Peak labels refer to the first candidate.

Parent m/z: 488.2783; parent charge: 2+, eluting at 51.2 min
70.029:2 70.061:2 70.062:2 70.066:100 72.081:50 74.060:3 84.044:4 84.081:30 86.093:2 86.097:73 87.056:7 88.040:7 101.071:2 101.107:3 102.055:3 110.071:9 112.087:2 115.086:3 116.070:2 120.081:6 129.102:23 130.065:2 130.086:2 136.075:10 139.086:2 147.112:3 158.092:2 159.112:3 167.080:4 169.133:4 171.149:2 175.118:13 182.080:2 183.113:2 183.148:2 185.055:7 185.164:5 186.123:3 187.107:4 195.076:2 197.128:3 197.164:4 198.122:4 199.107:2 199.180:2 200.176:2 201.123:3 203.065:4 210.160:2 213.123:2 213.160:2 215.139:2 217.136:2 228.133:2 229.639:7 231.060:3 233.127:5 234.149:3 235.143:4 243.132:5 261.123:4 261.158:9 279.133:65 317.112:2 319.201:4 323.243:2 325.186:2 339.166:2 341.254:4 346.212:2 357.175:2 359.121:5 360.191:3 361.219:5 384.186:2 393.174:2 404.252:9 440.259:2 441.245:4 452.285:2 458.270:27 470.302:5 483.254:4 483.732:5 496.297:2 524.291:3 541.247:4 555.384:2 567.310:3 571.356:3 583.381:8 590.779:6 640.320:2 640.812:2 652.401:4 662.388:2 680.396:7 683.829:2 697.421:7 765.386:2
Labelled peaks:
Imm-P	70.066
Imm-V	72.081
Imm-E-H2O	84.044
Imm-K-NH3	84.081
Imm-L/I	86.097
Imm-N	87.056
a1	101.107
Imm-E	102.055
Imm-Y	136.075
y1	182.080
internal VI-CO	185.164
a2	200.176
b2-H2O	210.160
internal VI	213.160
internal IE-CO	215.139
internal IN	228.133
internal IE	243.132
y2-H2O	261.123
y2	279.133
b3-H2O	323.243
internal INP	325.186
internal EIN-H2O	339.166
b3	341.254
internal EIN	357.175
y3	393.174
b4-H2O	452.285
b4	470.302
a5	555.384
b5	583.381
b6-NH3	680.396
b6	697.421
Peptide: KVIEINPY
Conf.: high
Not ruled out: n/a
Formula: C46H74N10O13 | Calculated monoisotopic mass: 974.5437 Da | Intensity explained: 59% | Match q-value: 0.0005 | Specificity: one end was not made by the enzyme | Order not shown by the fragments: K1-I3

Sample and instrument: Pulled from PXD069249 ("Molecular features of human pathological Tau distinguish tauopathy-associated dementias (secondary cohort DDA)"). Organism(s): Homo sapiens. Digestion was done with trypsin. Fragmentation: HCD; instrument: Q Exactive HF.